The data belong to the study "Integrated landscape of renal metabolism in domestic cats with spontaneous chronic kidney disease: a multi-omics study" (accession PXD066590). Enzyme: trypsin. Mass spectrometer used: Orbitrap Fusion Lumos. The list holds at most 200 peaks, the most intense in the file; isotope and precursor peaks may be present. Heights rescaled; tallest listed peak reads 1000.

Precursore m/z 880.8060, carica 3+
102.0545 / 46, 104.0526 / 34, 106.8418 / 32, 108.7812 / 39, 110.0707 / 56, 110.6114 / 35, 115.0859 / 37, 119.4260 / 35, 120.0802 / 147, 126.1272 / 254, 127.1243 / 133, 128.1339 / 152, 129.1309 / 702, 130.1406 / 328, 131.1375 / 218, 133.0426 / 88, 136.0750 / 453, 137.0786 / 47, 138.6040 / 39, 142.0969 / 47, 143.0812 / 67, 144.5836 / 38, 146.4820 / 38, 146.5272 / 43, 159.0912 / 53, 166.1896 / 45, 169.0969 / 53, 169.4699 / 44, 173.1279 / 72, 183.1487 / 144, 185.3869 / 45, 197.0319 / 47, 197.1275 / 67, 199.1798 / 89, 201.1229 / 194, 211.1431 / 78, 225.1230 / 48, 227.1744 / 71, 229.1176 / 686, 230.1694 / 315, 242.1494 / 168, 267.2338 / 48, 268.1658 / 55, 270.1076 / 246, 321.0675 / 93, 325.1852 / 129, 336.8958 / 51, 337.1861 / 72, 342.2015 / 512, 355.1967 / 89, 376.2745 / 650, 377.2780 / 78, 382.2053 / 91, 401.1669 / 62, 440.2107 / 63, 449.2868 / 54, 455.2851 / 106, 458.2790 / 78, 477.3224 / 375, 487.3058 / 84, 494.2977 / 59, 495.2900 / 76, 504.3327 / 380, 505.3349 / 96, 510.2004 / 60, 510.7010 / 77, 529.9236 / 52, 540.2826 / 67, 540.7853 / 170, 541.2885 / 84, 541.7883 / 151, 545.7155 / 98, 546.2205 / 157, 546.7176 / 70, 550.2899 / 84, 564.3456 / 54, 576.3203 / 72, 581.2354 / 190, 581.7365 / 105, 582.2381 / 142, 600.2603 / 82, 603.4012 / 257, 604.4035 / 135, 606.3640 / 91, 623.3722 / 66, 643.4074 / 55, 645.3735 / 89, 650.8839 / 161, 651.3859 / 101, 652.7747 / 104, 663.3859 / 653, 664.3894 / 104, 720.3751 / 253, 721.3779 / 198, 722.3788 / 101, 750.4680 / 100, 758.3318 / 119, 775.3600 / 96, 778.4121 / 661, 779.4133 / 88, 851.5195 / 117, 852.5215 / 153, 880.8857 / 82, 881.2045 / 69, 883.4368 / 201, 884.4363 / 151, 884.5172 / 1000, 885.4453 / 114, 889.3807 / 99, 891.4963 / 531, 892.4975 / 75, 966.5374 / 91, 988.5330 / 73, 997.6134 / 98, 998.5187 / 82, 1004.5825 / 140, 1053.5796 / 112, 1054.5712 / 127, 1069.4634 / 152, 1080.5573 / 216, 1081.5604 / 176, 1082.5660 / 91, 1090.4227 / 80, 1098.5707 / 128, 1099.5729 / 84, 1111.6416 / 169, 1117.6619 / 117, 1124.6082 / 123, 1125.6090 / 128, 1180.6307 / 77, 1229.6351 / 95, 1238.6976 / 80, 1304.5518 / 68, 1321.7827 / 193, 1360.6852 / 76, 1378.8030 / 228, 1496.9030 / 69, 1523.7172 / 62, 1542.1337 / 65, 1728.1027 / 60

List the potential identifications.
VELLPALTDNYMYLIIDGETK[TMT6plex] (confident)

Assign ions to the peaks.
- y1, 376.2745
- y2, 477.3224
- y3, 606.3640
- y4, 663.3859
- y5, 778.4121
- y6, 891.4963
- y7, 1004.5825
- y8, 1117.6619
- b2, 229.1176
- b3, 342.2015
- b4, 455.2851
- b6, 623.3722
- b11, 1229.6351
- b12, 1360.6852
- y4-H2O, 645.3735
- a2, 201.1229
- imm E, 102.0545
- imm M, 104.0526
- imm Y, 136.0750
- whole tag, 230.1694
- reporter, 126.1272
- reporter, 127.1243
- reporter, 128.1339
- reporter, 129.1309
- reporter, 130.1406
- reporter, 131.1375
- imm Y isotope, 137.0786
- y1 isotope, 377.2780
- y4 isotope, 664.3894
- y5 isotope, 779.4133
- y6 isotope, 892.4975